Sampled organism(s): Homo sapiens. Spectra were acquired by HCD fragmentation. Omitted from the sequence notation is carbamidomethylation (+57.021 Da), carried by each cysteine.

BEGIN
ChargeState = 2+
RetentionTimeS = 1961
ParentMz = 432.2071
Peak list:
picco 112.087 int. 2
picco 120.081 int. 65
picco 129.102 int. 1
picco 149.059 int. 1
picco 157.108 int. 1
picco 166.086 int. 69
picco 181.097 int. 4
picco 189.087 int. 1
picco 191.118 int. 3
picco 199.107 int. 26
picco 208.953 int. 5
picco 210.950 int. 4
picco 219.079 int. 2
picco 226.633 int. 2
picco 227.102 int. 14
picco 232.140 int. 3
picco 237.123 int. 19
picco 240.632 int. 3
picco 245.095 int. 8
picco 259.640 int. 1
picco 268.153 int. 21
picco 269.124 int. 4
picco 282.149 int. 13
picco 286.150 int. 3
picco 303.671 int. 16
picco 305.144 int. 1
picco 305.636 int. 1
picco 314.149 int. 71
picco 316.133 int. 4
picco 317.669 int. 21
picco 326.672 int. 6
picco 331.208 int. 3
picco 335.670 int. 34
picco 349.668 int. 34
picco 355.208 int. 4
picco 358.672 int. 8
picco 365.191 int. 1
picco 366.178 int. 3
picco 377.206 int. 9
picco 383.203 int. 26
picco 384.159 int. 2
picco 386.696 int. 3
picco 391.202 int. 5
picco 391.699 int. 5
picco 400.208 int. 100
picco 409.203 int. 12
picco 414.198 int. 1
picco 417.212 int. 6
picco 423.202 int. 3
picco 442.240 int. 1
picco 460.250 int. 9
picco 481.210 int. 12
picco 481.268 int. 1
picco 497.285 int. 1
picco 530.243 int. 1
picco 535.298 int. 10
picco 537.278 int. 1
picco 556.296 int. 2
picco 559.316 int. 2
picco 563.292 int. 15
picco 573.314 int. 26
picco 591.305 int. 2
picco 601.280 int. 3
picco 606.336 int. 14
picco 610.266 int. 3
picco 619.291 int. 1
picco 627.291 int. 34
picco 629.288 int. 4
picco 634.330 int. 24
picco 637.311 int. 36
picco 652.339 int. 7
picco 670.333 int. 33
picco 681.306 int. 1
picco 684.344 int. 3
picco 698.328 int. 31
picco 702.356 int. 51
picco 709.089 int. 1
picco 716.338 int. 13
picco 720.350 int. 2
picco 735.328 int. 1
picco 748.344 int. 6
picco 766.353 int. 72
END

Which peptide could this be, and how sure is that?
PERPM(ox)AF
Estimated probability: 99%

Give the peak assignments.
112.087 (immonium R-NH3) | 120.081 (immonium F) | 166.086 (y1) | 199.107 (a2) | 219.079 (int(M(ox)A)) | 227.102 (b2) | 237.123 (y2) | 240.632 (b4²⁺) | 245.095 (int(PM(ox))) | 286.150 (int(ER)) | 305.144 (b5-H2O²⁺) | 305.636 (b5-NH3²⁺) | 314.149 (b5²⁺) | 316.133 (int(PM(ox)A)) | 349.668 (b6²⁺) | 355.208 (a3) | 365.191 (b3-H2O) | 366.178 (b3-NH3) | 383.203 (b3) | 384.159 (y3) | 400.208 (p-CH4SO²⁺) | 417.212 (y4-CH4SO) | 423.202 (p-H2O²⁺) | 481.210 (y4) | 563.292 (b5-CH4SO) | 573.314 (y5-CH4SO) | 610.266 (b5-NH3) | 627.291 (b5) | 634.330 (b6-CH4SO) | 637.311 (y5) | 670.333 (a6) | 681.306 (b6-NH3) | 698.328 (b6) | 702.356 (y6-CH4SO) | 748.344 (y6-H2O) | 766.353 (y6)

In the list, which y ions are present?
y1, y2, y3, y4, y5 and y6.